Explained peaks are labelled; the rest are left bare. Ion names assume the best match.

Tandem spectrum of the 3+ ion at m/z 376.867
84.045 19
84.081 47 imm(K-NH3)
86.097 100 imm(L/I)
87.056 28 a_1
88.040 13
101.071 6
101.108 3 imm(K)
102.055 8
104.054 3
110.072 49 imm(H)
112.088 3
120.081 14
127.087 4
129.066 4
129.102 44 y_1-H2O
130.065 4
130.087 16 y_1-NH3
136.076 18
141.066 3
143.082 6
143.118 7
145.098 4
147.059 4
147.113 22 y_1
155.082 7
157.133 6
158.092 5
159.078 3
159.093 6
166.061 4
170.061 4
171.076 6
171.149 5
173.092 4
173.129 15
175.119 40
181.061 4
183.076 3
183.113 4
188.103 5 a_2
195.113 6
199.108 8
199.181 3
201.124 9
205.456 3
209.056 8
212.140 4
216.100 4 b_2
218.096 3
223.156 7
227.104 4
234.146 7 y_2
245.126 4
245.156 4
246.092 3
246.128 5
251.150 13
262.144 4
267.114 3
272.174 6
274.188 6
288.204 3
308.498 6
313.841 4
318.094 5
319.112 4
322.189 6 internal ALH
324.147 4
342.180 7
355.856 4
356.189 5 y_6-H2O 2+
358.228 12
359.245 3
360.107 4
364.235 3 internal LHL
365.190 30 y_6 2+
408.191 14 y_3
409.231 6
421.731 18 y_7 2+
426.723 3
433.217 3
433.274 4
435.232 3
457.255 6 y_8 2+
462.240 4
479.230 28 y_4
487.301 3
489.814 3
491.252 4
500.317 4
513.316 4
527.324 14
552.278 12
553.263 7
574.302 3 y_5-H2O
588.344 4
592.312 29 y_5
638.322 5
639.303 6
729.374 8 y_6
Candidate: NTALHLAC[+71.0371]SK, probability 0.90
Elemental formula: C47H81N15O15S
Monoisotopic mass: 1127.5757 Da
Bonds covered: 8 of 9
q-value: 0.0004
Precursor neutral mass: 1127.579 Da
Residues the ladder does not order: N1-T2

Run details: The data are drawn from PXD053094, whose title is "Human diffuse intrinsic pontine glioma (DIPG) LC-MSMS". Sample origin: Homo sapiens. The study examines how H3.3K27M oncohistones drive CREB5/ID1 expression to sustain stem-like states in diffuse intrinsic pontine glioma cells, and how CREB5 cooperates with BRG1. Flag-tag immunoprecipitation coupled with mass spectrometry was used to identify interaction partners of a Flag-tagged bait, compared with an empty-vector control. Proteolysis: trypsin. How were the spectra acquired? On Q Exactive HF, using HCD.